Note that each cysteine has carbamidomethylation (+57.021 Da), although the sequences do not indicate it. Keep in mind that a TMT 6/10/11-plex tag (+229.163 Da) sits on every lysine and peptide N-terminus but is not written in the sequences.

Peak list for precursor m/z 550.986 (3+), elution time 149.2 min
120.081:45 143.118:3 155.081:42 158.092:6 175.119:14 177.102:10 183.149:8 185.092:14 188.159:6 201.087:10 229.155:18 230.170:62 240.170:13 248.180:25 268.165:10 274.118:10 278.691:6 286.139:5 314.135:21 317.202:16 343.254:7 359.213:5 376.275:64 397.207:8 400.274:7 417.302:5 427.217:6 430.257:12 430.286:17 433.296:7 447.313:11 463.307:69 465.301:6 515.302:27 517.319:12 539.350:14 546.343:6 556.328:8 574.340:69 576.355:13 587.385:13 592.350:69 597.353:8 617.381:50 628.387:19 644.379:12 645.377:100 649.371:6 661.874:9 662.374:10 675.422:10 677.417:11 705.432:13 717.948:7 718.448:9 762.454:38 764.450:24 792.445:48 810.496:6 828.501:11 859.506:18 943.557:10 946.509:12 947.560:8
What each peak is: {"y(1) +K": 376.275, "y(2) +S": 463.307, "y(3) +E": 592.350, "y(4) +I": 705.432, "y(5) +G": 762.454, "y(6) +P": 859.506, "y(6)++": 430.257, "b(1) +S": 317.202, "b(2) +I": 430.286, "b(3) +S": 517.319, "b(4) +G": 574.340, "b(5) +A": 645.377, "b(6) +F": 792.445, "b(4)-H2O": 556.328, "a(4)": 546.343, "a(5)": 617.381, "a(6)": 764.450, "PG internal": 155.081, "PGI internal": 268.165, "PGIE internal": 397.207, "imm F": 120.081, "cleaved tag": 230.170}
Proposed sequence: SISGAFPGIESK, 99%
Calculated monoisotopic mass: 1649.9394 Da; Intensity explained: 65%; Bond coverage: 11 of 11; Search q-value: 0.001; From protein: Neutrophil collagenase (MMP8, P22894); Species: Homo sapiens; Precursor neutral mass: 1649.936 Da; Residues the ladder does not order: none

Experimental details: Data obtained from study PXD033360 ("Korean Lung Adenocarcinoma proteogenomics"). The sample under study is from Homo sapiens. Recorded for this sample: material: lung tissue; clinical group: never-smoker lung adenocarcinoma without EGFR or ALK alteration; extract: tryptic peptides, high-pH reversed-phase fraction, global proteome; fraction: 11. For digestion, trypsin was used. These are HCD spectra acquired on Q Exactive.